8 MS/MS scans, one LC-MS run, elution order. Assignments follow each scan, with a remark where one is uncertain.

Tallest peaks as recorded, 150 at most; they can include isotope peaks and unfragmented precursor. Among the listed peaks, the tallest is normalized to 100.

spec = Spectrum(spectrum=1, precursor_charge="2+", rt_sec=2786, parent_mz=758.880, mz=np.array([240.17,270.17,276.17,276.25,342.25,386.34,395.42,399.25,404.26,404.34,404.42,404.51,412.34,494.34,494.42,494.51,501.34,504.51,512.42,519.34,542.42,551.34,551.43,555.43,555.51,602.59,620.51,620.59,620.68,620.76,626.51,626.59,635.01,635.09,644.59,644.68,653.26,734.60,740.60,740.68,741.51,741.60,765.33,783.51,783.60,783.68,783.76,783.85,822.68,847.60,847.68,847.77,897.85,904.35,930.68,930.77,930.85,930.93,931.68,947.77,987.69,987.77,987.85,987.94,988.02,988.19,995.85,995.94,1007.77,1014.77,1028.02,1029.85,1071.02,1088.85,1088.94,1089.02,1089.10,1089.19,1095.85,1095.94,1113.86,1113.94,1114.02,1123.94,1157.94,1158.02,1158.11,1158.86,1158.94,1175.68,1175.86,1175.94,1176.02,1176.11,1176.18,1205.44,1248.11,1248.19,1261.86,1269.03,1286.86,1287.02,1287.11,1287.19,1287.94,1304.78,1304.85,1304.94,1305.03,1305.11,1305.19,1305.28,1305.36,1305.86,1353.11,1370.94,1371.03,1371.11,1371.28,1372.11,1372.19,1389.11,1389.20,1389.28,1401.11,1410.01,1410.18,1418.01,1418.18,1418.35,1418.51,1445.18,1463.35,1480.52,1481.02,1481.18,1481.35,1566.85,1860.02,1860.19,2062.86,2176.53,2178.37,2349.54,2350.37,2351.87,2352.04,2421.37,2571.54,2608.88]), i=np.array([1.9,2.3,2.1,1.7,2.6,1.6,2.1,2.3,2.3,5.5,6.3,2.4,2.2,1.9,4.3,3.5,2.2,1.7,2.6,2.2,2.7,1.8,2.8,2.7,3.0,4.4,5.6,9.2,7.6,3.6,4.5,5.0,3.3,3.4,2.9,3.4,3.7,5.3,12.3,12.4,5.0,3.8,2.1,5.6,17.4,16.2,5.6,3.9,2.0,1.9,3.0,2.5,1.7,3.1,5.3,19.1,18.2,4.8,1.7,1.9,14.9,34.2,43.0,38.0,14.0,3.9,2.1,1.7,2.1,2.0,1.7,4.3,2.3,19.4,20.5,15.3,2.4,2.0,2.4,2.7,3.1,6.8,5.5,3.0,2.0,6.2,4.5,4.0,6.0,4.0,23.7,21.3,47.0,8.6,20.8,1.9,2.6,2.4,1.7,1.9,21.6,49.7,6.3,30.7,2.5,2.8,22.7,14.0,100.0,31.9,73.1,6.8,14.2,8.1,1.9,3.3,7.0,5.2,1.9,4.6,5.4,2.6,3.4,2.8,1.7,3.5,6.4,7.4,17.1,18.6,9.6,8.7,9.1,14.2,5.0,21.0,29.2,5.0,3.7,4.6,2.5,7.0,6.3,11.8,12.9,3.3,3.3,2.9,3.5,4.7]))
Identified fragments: 404.42 = y3 | 602.59 = y5-H2O | 620.59 = y5 | 653.26 = y11^2 | 734.60 = b7 | 783.60 = y6 | 897.85 = b8 | 930.77 = y7 | 987.85 = y8 | 1088.94 = y9 | 1095.94 = b10-H2O | 1113.94 = b10 | 1158.02 = y10-H2O | 1176.02 = y10 | 1286.86 = y11-H2O | 1305.03 = y11 | 1371.03 = b12 | 1418.18 = y12
Proposed peptides:
1. VIESTGFYTDKEK | 90%
Monoisotopic mass: 1515.7457 Da
Stretches of unproven order: T9-D10, K11-E12

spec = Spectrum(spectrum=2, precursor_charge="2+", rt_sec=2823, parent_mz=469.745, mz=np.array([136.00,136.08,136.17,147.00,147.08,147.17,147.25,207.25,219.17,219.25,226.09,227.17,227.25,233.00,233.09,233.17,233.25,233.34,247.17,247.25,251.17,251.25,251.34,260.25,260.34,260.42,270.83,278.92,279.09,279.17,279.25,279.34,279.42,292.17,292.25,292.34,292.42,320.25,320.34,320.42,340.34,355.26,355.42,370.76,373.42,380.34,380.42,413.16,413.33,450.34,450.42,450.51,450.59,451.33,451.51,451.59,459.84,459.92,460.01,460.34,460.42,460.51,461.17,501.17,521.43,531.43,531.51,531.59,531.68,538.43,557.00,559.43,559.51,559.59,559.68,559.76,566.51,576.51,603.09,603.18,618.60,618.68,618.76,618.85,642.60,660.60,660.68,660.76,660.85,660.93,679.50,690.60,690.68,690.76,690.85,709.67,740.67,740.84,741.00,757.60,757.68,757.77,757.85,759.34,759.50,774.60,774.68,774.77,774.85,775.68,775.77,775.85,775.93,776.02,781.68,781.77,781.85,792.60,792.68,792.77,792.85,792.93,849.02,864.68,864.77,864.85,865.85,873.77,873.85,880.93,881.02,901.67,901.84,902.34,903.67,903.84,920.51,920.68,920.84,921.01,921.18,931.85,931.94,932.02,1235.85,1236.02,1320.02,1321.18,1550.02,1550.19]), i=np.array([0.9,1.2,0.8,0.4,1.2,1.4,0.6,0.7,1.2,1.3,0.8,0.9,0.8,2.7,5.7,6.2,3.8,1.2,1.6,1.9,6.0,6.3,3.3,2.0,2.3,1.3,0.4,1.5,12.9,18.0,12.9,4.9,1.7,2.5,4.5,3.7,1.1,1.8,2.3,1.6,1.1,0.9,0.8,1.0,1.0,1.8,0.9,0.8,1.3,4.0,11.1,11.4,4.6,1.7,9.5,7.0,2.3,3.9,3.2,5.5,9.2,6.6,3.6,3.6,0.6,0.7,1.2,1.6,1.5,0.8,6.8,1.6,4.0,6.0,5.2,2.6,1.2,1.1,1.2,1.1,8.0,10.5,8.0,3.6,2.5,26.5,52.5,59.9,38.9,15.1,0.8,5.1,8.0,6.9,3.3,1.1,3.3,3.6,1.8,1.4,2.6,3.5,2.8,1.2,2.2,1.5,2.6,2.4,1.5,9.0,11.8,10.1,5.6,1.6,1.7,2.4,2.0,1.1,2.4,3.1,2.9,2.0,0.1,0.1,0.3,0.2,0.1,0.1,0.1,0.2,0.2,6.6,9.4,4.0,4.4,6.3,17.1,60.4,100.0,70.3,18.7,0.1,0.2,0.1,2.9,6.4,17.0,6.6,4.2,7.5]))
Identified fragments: 251.25 = a2 | 260.34 = y2 | 279.17 = b2 | 559.59 = y5 | 642.60 = y6-H2O | 660.76 = y6 | 757.77 = y7-H2O | 774.68 = b7-H2O | 775.77 = y7 | 792.77 = b7
Proposed peptides:
1. YDTDAIIK | 45%

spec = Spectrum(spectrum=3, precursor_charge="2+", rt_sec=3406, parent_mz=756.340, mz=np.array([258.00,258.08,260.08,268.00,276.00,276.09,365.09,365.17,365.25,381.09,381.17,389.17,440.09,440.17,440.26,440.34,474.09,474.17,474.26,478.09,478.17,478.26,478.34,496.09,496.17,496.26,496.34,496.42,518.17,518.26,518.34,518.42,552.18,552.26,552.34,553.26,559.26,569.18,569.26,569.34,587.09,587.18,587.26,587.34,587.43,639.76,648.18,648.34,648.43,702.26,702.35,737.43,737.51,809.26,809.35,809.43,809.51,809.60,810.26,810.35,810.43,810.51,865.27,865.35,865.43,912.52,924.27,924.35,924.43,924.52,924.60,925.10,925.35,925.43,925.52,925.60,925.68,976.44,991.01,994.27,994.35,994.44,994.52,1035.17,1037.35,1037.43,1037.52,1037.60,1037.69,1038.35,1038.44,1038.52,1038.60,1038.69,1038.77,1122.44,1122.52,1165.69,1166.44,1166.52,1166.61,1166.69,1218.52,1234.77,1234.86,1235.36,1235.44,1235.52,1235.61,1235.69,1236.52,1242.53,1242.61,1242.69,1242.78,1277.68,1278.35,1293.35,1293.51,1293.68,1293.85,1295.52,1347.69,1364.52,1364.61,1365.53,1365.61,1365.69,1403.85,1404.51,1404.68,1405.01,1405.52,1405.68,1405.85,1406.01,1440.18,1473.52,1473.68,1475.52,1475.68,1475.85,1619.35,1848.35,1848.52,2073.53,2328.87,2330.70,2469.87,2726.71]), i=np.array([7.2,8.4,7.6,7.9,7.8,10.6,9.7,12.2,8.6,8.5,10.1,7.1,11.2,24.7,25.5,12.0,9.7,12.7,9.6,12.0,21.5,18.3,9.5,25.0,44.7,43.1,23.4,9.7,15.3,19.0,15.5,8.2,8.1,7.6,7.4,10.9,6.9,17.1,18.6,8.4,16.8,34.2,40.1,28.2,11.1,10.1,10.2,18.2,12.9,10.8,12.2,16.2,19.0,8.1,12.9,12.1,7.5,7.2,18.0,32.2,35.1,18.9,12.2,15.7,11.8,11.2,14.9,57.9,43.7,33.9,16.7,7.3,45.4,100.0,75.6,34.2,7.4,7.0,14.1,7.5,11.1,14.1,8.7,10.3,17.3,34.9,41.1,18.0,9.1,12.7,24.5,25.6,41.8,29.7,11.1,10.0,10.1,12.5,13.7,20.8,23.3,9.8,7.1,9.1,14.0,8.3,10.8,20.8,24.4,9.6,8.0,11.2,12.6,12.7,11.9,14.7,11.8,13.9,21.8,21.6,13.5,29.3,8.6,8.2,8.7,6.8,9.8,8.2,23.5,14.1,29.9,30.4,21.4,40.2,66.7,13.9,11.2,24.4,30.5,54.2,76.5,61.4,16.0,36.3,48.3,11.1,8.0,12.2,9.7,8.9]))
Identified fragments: 258.08 = y2-H2O | 276.09 = y2 | 389.17 = y3 | 474.17 = b4 | 518.26 = y4 | 559.26 = a5 | 569.26 = b5-H2O | 587.26 = b5 | 648.34 = y10^2 | 702.35 = b6 | 810.43 = y6 | 865.35 = b7 | 925.43 = y7 | 976.44 = b8-H2O | 994.44 = b8 | 1038.60 = y8 | 1166.61 = y9 | 1218.52 = b10-H2O | 1277.68 = y10-H2O | 1295.52 = y10 | 1347.69 = b11-H2O | 1365.61 = b11
Proposed peptides:
1. DTEQLDYQ[Deamidated]EIEK | 90%
Monoisotopic mass: 1510.6675 Da
Stretches of unproven order: D1-T2

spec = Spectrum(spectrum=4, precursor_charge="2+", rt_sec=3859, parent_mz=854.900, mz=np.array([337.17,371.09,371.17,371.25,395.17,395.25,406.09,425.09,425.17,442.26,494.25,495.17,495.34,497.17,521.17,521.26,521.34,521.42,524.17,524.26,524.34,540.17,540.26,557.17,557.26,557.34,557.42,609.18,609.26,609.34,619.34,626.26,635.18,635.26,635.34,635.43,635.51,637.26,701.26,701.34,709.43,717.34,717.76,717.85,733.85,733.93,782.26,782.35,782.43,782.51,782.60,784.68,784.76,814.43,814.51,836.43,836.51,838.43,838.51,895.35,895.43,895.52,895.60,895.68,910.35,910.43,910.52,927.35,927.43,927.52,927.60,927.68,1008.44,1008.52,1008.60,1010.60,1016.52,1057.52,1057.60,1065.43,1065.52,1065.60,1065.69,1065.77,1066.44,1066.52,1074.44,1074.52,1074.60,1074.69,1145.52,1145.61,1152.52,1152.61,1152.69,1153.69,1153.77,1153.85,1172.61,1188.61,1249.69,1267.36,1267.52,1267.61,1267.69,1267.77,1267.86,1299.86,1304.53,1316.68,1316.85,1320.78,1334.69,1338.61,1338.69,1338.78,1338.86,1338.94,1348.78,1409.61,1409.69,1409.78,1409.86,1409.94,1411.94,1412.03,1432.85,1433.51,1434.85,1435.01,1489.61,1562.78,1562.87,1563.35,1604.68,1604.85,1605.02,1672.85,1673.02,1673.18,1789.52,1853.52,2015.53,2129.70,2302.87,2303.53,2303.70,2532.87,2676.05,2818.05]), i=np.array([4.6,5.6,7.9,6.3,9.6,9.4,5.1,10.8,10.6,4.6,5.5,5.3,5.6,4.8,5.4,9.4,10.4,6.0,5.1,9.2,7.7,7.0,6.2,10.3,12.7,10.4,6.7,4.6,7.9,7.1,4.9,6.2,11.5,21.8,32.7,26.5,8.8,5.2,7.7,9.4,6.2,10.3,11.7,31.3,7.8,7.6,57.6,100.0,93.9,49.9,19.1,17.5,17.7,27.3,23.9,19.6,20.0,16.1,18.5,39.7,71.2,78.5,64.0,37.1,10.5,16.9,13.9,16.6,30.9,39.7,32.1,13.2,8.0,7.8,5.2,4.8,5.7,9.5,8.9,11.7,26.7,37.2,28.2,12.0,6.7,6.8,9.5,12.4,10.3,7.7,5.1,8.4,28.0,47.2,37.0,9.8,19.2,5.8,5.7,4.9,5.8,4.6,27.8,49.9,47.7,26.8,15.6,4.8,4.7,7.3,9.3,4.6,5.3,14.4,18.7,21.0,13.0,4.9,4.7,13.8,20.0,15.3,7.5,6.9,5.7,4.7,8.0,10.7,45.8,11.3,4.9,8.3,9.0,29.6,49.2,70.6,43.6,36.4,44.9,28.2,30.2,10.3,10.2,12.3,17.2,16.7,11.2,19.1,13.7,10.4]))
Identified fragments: 371.17 = b4 | 406.09 = y3 | 425.09 = b5-NH3 | 442.26 = b5 | 521.34 = y4 | 524.34 = y9-H2O^2 | 540.17 = b6-NH3 | 557.26 = b6 | 626.26 = b7-H2O | 635.34 = y5 | 701.34 = b8 | 782.35 = y6 | 814.43 = b9 | 895.52 = y7 | 910.43 = b10-NH3 | 927.52 = b10 | 1008.44 = y8 | 1057.52 = b11-NH3 | 1065.60 = y9 | 1074.52 = b11 | 1152.61 = y10 | 1188.61 = b12 | 1249.69 = y11-H2O | 1267.61 = y11 | 1320.78 = y12-H2O | 1338.78 = y12 | 1409.69 = y13 | 1562.87 = b15
Proposed peptides:
1. [Carbamidomethyl]-GGQAADSGIIFNDQMK | 60%

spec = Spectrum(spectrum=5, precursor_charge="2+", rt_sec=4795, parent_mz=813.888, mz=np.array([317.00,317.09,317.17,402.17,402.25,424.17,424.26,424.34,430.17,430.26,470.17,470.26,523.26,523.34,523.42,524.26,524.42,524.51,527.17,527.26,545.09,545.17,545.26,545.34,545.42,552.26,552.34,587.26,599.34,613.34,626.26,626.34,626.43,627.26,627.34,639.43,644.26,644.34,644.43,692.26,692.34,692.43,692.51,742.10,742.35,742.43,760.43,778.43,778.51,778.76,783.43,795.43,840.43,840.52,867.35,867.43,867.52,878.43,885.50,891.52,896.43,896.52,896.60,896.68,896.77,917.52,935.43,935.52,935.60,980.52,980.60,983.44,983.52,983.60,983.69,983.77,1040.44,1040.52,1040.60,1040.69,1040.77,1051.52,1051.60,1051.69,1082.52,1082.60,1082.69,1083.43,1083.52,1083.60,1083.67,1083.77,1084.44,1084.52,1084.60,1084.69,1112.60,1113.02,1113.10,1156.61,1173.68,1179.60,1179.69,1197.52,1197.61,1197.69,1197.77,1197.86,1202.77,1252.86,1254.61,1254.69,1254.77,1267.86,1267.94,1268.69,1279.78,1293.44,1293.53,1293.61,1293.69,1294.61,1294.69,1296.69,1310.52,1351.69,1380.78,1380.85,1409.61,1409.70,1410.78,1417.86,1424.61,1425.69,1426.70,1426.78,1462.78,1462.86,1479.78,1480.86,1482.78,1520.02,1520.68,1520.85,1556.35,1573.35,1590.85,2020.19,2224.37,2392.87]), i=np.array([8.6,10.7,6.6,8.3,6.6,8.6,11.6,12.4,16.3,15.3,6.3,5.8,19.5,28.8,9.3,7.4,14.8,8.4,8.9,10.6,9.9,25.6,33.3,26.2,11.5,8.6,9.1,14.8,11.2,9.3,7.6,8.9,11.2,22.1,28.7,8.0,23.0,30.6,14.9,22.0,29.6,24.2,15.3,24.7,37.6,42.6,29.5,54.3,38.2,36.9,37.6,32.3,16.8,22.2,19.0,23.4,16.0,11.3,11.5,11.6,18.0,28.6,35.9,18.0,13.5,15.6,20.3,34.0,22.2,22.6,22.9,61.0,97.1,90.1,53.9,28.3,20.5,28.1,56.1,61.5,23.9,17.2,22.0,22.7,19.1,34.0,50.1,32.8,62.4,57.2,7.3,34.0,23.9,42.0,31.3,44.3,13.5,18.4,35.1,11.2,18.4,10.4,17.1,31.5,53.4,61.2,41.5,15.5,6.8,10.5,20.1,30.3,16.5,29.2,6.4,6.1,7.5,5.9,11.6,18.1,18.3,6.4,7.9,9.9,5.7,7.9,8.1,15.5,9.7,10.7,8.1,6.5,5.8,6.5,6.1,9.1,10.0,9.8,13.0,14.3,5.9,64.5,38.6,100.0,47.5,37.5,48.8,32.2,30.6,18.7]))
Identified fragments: 317.09 = b3 | 402.17 = a4 | 430.17 = b4 | 527.26 = b5-H2O | 545.26 = b5 | 599.34 = y10^2 | 626.43 = b6-H2O | 644.34 = b6 | 742.35 = y13^2 | 783.43 = y6 | 896.60 = y7 | 983.52 = y8 | 1082.69 = y9 | 1179.69 = y10-H2O | 1197.69 = y10 | 1293.69 = y11-NH3 | 1294.61 = y11-NH3 13C | 1296.69 = b11 | 1310.52 = y11 | 1409.70 = b12 | 1410.78 = b12 13C | 1425.69 = y12 | 1426.70 = y12 13C | 1462.78 = b13-H2O | 1480.86 = b13 | 1482.78 = y13
Proposed peptides:
1. [Carbamidomethyl]-SGDIDVSIC[Carbamidomethyl]EYIAK | 30%
2. SGD[Carbamidomethyl]IDVSIC[Carbamidomethyl]EYIAK | 5%

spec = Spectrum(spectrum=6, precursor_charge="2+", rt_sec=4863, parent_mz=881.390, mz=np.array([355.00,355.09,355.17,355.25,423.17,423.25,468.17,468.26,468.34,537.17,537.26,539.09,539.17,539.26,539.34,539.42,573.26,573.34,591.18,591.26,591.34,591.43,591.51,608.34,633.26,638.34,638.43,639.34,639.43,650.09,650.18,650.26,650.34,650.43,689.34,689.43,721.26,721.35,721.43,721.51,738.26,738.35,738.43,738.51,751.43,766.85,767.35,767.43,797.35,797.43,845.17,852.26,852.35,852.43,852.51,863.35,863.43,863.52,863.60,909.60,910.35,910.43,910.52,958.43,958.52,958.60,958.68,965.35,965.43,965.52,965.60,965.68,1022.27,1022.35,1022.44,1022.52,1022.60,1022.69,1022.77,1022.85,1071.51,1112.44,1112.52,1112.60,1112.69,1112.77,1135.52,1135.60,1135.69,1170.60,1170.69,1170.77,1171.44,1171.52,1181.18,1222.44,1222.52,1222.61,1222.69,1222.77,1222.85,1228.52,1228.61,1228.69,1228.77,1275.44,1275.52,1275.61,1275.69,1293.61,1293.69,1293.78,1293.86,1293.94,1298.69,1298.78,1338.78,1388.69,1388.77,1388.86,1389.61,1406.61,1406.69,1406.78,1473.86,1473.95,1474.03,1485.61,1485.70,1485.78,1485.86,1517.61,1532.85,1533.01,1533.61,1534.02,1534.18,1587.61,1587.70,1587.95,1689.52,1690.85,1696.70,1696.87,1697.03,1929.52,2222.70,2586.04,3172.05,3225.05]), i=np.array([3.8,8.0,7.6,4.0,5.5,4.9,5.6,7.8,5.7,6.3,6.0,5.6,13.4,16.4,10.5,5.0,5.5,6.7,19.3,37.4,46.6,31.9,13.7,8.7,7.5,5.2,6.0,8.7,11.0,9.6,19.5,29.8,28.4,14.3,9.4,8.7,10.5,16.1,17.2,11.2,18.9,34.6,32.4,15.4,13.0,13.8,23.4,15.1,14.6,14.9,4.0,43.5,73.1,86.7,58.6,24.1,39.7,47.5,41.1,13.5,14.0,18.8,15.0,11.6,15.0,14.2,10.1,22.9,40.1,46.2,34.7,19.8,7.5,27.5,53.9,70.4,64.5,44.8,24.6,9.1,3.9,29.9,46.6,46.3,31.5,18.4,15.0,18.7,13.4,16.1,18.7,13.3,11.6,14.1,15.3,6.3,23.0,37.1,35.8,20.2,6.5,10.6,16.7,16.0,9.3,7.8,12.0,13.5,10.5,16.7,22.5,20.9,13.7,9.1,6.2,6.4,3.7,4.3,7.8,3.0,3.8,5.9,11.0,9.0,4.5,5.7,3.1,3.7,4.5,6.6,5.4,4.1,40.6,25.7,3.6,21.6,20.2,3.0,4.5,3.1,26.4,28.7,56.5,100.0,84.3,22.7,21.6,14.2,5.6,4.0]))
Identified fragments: 355.09 = b3-H2O | 573.34 = y5-H2O | 591.34 = y5 | 633.26 = b5-NH3 | 638.43 = y10^2 | 650.26 = b5 | 721.43 = y6-NH3 | 738.35 = y6 | 797.43 = b6 | 852.43 = y7 | 910.43 = b7 | 965.52 = y8 | 1112.52 = y9 | 1275.61 = y10 | 1517.61 = y12 | 1587.70 = b13
Proposed peptides:
1. DEQNYFINFSEEAR | 90%
Monoisotopic mass: 1760.7642 Da
Stretches of unproven order: D1-E2, Q3-N4, S10-A13

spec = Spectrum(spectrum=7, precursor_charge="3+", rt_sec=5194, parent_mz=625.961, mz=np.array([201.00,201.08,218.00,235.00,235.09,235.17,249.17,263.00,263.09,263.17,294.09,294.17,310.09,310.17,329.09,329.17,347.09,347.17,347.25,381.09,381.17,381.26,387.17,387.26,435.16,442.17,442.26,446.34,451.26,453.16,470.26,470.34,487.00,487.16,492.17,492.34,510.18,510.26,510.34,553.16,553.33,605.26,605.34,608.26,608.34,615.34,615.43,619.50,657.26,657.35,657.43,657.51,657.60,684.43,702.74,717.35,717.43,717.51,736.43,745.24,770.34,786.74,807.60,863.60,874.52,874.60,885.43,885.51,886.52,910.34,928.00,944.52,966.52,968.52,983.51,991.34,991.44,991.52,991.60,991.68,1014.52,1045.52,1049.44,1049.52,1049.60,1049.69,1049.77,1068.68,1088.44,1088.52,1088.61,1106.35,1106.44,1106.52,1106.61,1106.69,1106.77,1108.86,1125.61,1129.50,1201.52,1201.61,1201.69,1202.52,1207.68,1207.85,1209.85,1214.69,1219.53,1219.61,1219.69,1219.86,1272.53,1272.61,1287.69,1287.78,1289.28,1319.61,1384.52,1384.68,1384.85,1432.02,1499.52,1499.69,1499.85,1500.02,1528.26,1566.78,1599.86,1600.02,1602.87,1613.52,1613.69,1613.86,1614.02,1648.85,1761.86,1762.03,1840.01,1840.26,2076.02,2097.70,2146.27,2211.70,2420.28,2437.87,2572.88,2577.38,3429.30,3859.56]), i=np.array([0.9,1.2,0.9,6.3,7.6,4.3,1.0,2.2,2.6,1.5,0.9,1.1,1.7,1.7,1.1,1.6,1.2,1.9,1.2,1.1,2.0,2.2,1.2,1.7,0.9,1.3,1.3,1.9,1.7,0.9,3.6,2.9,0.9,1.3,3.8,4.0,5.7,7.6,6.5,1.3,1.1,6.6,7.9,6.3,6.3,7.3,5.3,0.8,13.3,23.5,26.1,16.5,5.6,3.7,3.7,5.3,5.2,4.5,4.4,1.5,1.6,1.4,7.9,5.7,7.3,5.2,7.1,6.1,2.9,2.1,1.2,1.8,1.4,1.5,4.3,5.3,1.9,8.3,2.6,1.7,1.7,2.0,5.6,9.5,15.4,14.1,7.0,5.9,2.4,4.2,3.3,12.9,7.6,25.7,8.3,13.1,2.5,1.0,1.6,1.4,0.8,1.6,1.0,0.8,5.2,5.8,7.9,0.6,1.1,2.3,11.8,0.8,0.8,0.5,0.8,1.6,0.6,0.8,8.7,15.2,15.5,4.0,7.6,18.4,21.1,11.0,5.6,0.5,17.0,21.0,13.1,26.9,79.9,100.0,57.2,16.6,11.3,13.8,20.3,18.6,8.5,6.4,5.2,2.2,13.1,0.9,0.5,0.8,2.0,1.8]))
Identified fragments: 235.09 = a2 | 263.09 = b2 | 381.26 = y3 | 492.17 = b4 | 510.26 = y4 | 605.34 = b5 | 657.43 = y5 | 807.60 = y13^2 | 885.43 = y7 | 991.52 = b8 | 1014.52 = y8 | 1088.52 = b9-H2O | 1106.52 = b9 | 1219.69 = b10 | 1384.85 = y11 | 1499.85 = y12 | 1566.78 = b13 | 1613.86 = y13
Proposed peptides:
1. N[Deamidated]FNDIKEEDIFEAYK | 95%
Monoisotopic mass: 1874.8574 Da
Stretches of unproven order: N1-F2, K6-E7, Y14-K15

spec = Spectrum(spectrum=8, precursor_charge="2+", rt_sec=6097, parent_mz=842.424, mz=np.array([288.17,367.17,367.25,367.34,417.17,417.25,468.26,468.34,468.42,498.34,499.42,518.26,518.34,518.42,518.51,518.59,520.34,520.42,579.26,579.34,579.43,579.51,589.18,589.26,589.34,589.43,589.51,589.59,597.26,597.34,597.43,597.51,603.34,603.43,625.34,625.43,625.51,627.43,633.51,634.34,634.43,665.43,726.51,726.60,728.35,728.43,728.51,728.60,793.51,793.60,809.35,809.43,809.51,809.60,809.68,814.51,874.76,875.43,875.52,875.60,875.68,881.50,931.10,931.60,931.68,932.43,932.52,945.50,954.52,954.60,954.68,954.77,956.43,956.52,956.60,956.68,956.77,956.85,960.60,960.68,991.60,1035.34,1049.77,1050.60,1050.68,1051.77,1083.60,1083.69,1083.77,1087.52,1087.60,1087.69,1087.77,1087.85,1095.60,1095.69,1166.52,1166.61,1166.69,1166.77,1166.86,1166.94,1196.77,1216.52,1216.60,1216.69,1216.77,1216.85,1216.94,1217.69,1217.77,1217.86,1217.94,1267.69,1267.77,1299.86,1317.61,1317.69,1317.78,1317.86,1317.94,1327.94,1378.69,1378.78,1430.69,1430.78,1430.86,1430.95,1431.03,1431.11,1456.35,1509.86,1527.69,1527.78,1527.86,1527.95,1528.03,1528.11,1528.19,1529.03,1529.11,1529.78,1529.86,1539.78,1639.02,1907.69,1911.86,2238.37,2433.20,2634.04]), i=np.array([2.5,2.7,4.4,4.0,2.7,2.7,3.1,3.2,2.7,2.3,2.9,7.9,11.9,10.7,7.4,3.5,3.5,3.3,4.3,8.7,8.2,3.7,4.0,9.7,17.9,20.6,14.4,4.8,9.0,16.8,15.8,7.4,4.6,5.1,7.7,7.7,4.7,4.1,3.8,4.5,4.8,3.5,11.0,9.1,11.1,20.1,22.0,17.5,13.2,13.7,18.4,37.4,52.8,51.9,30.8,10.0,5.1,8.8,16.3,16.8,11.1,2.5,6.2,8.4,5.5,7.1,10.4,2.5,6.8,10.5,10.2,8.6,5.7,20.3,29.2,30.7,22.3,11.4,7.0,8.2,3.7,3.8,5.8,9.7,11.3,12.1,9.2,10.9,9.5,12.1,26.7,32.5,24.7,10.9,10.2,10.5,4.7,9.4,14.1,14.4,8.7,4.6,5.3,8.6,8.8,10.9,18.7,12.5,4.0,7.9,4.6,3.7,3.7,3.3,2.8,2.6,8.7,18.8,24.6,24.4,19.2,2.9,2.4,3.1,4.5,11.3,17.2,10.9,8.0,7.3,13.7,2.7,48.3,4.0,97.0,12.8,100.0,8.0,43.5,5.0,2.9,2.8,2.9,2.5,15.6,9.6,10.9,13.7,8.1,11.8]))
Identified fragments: 288.17 = y2 | 367.25 = b3 | 417.25 = y3 | 468.34 = b4 | 518.34 = y4 | 579.34 = b5-H2O | 589.43 = y5 | 597.34 = b5 | 728.51 = b6 | 809.51 = y7 | 875.60 = b7 | 932.52 = b8 | 956.68 = y8 | 1087.69 = y9 | 1095.69 = b9 | 1166.77 = b10 | 1216.77 = y10 | 1267.69 = b11 | 1299.86 = y11-H2O | 1317.78 = y11 | 1378.78 = b12-H2O | 1430.86 = y12 | 1528.03 = y13
Proposed peptides:
1. [Carbamidomethyl]-VPLTEMFGYATELR | 40%

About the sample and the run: The study covers Mycoplasmoides genitalium G37 and Mycoplasma mycoides subsp. capri str. GM12. Proteolytic enzyme: trypsin. For these measurements the instrument was LTQ Orbitrap Velos Pro. The fragment scans are low resolution (about ±0.5 m/z).